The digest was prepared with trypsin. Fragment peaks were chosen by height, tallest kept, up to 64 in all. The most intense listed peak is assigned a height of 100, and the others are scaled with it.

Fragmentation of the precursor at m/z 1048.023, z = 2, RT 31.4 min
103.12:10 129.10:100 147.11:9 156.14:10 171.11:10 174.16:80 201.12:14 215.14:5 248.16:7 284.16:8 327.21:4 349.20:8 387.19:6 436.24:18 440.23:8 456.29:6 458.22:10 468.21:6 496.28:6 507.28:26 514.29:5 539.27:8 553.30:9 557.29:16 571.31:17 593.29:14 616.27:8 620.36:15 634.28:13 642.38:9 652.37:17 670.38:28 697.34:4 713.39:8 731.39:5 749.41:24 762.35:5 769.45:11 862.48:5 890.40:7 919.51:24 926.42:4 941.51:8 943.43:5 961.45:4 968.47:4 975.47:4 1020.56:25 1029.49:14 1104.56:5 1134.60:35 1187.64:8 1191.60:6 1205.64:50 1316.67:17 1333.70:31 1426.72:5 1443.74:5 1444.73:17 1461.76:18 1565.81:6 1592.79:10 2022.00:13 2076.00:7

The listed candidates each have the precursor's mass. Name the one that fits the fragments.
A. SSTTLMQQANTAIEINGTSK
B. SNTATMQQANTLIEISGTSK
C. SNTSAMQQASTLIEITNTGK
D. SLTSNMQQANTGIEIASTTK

D
The b and y ion matches total 0 for A, 0 for B, 0 for C and 19 for D.

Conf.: 99%
Fragment annotation: 248.16 [y2], 349.20 [y3], 436.24 [y4], 507.28 [y5], 620.36 [y6], 749.41 [y7], 862.48 [y8], 919.51 [y9], 1020.56 [y10], 1134.60 [y11], 1205.64 [y12], 1333.70 [y13], 1461.76 [y14], 1592.79 [y15], 201.12 [b2], 634.28 [b6], 762.35 [b7], 890.40 [b8], 961.45 [b9], 129.10 [y1-H2O], 1187.64 [y12-H2O], 1316.67 [y13-NH3], 1443.74 [y14-H2O], 1444.73 [y14-NH3], 284.16 [b3-H2O], 616.27 [b6-H2O], 943.43 [b9-H2O], 171.11 [int GI], 215.14 [int LT]